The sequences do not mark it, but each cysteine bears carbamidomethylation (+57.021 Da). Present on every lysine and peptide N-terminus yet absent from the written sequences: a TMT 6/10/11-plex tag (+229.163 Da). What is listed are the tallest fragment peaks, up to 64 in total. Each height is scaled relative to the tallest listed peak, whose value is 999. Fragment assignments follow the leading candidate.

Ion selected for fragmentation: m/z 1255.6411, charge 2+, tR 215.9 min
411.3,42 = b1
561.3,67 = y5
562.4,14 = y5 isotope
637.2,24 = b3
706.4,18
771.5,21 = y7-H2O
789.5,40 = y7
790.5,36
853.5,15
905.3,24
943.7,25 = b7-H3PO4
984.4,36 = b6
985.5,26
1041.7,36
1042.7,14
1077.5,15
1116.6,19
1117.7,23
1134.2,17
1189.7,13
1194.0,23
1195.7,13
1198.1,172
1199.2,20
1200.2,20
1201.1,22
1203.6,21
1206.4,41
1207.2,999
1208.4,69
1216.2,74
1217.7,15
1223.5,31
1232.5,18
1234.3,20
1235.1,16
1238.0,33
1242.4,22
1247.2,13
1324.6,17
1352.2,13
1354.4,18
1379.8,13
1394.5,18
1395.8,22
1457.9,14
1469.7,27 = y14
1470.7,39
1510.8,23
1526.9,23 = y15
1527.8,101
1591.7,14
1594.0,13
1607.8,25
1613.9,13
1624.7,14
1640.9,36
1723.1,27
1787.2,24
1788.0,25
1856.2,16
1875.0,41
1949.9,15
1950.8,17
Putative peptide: T[Phospho]PESFLGPNAALVDLDSLVSR [0.80] or TPES[Phospho]FLGPNAALVDLDSLVSR [0.05]
The doubt is over which residue is modified.
From protein: Epsin-1 (Epn1, Q80VP1); Location: 469-489

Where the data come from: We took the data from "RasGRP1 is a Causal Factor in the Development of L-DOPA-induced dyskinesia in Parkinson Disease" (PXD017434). The sample was sourced from Mus musculus. Protein digestion was performed with trypsin. MS/MS on Orbitrap Fusion, fragmentation by CID. Fragment masses are of low resolution, good to about 0.5 m/z.